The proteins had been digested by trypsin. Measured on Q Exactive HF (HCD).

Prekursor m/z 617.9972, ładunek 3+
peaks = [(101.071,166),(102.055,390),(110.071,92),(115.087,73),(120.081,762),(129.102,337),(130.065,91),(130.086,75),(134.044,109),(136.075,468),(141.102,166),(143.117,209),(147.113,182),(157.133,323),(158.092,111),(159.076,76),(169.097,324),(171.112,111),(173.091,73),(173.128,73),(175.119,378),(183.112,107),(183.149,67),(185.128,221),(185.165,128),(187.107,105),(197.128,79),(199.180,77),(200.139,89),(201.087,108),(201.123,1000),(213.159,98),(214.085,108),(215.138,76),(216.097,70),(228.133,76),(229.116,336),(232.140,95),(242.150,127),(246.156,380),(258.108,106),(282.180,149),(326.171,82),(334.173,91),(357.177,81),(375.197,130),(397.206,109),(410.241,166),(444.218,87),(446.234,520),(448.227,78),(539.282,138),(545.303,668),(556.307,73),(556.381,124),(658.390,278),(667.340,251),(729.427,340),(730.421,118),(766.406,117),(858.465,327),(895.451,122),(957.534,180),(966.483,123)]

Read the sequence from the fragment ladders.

Precursor record: m/z 617.9972 | charge 3+ | neutral mass 1850.970 Da.

Start at 19.018 (water plus a proton) and follow the y series from the C-terminus:
y1 175.119: +156.101 = R
y2 246.156: +71.037 = A
y3 375.197: +129.041 = E
y4 446.234: +71.037 = A
y5 545.303: +99.069 = V
y6 658.390: +113.087 = L/I
y7 729.427: +71.037 = A
y8 858.465: +129.038 = E
y9 957.534: +99.069 = V
Last y ion to whole peptide (MH+): 894.44 = residues not identified by this step

b series, reading in from the N-terminus, initial value a proton (1.007):
b2 229.116: +228.109 = a gap (could be D + L/I, or E + V, or M + P, in either order)
b3 326.171: +97.055 = P
b4 397.206: +71.035 = A
b? 895.451: +498.245 = residues not identified by this step

So far the sequence reads [228.109 Da]PA[498.245 Da]VEALVAEAR, with masses in place of the unread parts. Mass does not tell L from I, so L stands for either.

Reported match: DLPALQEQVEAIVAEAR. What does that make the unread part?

- DL: calculated 228.111, observed 228.109
- LQEQ: calculated 498.244, observed 498.245
Total: 1850.974 Da calculated, 1850.970 Da from the precursor.

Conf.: 0.99
Fragment matches: y1 (175.119), y2 (246.156), y3 (375.197), y4 (446.234), y5 (545.303), y6 (658.390), y7 (729.427), y8 (858.465), y9 (957.534), b2 (229.116), b3 (326.171), b4 (397.206), b8 (895.451), y1-NH3 (158.092), a2 (201.123), PA-CO internal (141.102), VA-CO internal (143.117), AL-CO internal (157.133), PA internal (169.097), VA internal (171.112), EA-CO internal (173.091), AL internal (185.128), IV-CO internal (185.165), QV-CO internal (200.139), EA internal (201.087), IV internal (213.159), QV internal (228.133), LQ internal (242.150), QE internal (258.108), LPA internal (282.180), EQV internal (357.177), PALQ internal (410.241), PALQE internal (539.282), PALQEQ internal (667.340), immonium Q (101.071), immonium E (102.055)